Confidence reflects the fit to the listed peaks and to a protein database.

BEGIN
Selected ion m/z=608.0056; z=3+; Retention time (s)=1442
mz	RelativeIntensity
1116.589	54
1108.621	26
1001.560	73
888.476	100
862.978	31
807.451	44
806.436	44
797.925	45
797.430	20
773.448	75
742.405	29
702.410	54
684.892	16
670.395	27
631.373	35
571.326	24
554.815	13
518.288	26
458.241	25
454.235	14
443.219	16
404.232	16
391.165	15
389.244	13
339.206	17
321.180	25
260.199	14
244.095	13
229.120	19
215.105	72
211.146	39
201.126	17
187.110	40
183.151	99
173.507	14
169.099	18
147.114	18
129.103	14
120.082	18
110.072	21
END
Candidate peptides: {"PLQDFLSTLHVIHSSK": "90%"}
Modifications: none | Molecular formula: C83H132N22O24 | Mass error: +9.0 ppm | Intensity explained: 52% | Bond coverage: 11 of 15 | Neutral mass: 1820.995 Da
Ions assigned:
110.072,imm H
120.082,imm F
129.103,y1-H2O
147.114,y1
183.151,a2
201.126,internal-LS
211.146,b2
244.095,internal-QD
321.180,y3
339.206,b3
391.165,internal-QDF
404.232,y7++
454.235,b4
458.241,y4
554.815,y10++
571.326,y5
670.395,y6
684.892,y12++
742.405,y13++
797.430,y14-H2O++
797.925,y14-NH3++
806.436,y14++
807.451,y7
862.978,y15++
1108.621,y10
Likely interfering peptide: VDLDAAIEELK (2+), giving b2 215.105, y2 260.199, y3 389.244, b4 443.219, y4 518.288, y5 631.373, y6 702.410, y7 773.448, y8 888.476, y9 1001.560, y10 1116.589

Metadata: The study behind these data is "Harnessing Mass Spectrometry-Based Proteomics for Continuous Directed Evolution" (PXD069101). Species: Saccharomyces cerevisiae. Yeast OrthoRep populations carrying the Arabidopsis methionine synthases AtMS1 or AtMS2 were continuously evolved under rising selenomethionine in methionine-free medium. Label-free untargeted proteomics compared evolved with unevolved (starter) populations of each enzyme to assess target enzyme abundance and host methionine metabolic adaptation. Recorded for this sample: method: nano C18 LC, Orbitrap Fusion DDA, label-free. Cleavage enzyme: trypsin. Which fragmentation method? HCD.